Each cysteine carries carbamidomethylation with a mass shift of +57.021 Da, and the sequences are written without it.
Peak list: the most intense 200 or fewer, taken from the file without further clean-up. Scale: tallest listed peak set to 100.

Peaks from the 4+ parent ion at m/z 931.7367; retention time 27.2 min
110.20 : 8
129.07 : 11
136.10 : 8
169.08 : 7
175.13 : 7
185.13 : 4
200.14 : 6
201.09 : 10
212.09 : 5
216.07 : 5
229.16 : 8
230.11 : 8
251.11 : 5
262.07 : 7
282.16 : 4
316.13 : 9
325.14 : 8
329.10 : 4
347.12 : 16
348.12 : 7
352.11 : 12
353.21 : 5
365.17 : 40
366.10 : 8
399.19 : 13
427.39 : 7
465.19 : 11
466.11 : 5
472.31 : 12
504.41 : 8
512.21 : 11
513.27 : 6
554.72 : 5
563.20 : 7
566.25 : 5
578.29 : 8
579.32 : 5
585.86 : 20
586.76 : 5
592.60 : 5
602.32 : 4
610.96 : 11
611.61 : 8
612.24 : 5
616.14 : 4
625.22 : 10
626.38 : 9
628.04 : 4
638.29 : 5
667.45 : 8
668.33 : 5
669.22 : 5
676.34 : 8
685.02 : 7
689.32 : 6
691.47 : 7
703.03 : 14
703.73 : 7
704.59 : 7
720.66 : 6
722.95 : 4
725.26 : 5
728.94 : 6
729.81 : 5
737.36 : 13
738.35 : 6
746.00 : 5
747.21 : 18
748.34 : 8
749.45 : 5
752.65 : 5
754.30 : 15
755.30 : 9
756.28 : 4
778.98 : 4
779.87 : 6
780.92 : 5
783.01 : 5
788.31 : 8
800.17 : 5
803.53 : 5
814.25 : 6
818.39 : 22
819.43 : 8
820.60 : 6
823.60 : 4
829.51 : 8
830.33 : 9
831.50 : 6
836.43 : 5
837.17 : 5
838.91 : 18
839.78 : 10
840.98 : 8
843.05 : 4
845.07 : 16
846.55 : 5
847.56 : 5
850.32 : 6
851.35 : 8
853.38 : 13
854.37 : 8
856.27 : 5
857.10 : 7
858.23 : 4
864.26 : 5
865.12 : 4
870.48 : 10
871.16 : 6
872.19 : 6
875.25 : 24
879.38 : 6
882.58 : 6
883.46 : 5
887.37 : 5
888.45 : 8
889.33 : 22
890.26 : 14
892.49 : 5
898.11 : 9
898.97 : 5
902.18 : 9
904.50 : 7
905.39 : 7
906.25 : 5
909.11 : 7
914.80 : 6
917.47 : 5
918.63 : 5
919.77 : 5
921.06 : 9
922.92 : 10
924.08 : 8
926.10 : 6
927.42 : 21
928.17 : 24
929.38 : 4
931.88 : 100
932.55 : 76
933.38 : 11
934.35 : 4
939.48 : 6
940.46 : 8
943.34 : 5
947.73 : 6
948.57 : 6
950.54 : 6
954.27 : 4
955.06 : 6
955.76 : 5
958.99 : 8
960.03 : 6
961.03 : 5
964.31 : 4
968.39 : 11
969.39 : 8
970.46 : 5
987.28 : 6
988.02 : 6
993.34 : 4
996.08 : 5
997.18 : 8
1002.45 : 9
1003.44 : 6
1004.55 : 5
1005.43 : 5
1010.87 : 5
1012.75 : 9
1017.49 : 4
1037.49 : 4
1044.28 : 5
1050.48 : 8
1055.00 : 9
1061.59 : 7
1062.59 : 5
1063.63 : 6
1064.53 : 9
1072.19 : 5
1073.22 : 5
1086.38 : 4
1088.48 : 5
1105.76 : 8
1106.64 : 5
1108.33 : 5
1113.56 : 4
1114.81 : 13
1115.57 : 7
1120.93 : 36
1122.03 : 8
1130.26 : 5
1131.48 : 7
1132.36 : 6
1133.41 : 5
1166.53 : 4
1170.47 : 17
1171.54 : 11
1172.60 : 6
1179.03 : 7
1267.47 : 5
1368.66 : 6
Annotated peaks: y1 = 175.13, b3-H2O = 347.12, b3 = 365.17, b3 iso1 = 366.10, y4 = 563.20, y11 2+ = 585.86, y5 = 676.34, b6 = 689.32, y6 = 747.21, y6 iso1 = 748.34, y7 = 818.39, y7 iso1 = 819.43, b7 = 836.43, y8 = 889.33, y8 iso1 = 890.26, y17 2+ = 904.50, precursor-H2O 4+ = 927.42, y18 2+ = 955.06, b17 2+ = 958.99, b8 = 964.31, y9 = 1002.45, y9 iso1 = 1003.44, b20 2+ = 1114.81, y31 3+ = 1120.93, y11 = 1170.47, y11 iso1 = 1171.54, y13 = 1368.66
Peptide call: NLHPNLFQLSTDSPHNTPITKPTPALAAALEMQR - near certain, 99%
Backbone bonds with an ion: 16 of 33; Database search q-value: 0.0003; Measured neutral mass: 3722.918 Da; Order not fixed by the main ion series: N1-H3, P4-L6, L9-N16, P18-T20, P22-T23, P24-A25, E31-Q33

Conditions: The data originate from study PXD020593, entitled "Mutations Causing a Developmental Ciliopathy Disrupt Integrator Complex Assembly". Organisms in this study: Drosophila melanogaster and Homo sapiens. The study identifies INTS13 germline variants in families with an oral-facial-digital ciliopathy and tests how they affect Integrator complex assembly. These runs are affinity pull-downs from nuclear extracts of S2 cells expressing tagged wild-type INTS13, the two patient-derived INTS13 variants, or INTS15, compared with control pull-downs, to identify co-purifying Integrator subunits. Nuclear extracts, anti-FLAG agarose immunoprecipitation, S-Trap digestion with trypsin; nanoLC-MS/MS on C18 PepMap column, Orbitrap Fusion, positive mode top-speed DDA with ion-trap CID MS/MS, label free. Proteins were digested with trypsin. The measurements were made on Orbitrap Fusion. Fragment m/z values are accurate only to about 0.5.